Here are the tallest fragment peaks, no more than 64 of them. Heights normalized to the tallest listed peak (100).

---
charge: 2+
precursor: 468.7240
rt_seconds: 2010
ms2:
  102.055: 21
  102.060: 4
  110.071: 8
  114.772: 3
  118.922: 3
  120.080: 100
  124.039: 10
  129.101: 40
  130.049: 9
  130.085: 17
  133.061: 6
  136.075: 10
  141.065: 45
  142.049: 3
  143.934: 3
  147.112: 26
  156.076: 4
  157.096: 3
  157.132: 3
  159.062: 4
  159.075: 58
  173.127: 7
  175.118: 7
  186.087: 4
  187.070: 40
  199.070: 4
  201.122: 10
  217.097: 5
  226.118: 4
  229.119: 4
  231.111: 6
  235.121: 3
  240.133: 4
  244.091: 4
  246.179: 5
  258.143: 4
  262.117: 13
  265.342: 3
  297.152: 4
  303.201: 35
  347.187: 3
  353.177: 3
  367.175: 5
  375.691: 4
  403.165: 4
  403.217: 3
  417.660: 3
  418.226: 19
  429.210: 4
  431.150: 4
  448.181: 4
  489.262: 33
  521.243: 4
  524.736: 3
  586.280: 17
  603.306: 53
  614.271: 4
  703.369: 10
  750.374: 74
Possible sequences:
- GEFNAN(+0.98)GVK, probability 99%
Mods: deamidation on N6; Theoretical neutral mass: 935.4349 Da; Mass error: -1.5 ppm; Bond coverage: 7 of 8; From protein: Peptidyl-prolyl cis-trans isomerase (GXM18_24480, A0ABX6JHR6); Position in protein: 74-82; Observed mass: 935.433 Da
Peaks accounted for: immonium E at 102.06; immonium F at 120.08; y1-H2O at 129.10; y1-NH3 at 130.09; y1 at 147.11; internal-GV at 157.10; a2 at 159.08; internal-NA at 186.09; b2 at 187.07; internal-AN(+0.98)G at 244.09; y2 at 246.18; internal-FN at 262.12; y3 at 303.20; y7-NH3(2+) at 367.18; y7(2+) at 375.69; y4 at 418.23; b4-NH3 at 431.15; b4 at 448.18; y5 at 489.26; y6-NH3 at 586.28; y6 at 603.31; y7 at 750.37

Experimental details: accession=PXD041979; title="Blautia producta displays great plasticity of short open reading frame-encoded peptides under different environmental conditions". Origin (species): Blautia producta ATCC 27340 = DSM 2950. The sample: strain: DSM 2950; genome: CP039126; material: cells; time: exponential phase; medium: YCFA; extract: low-molecular-weight fraction, basic depletion (ACN/TEAB). Proteins were digested with trypsin. Fragmentation by HCD.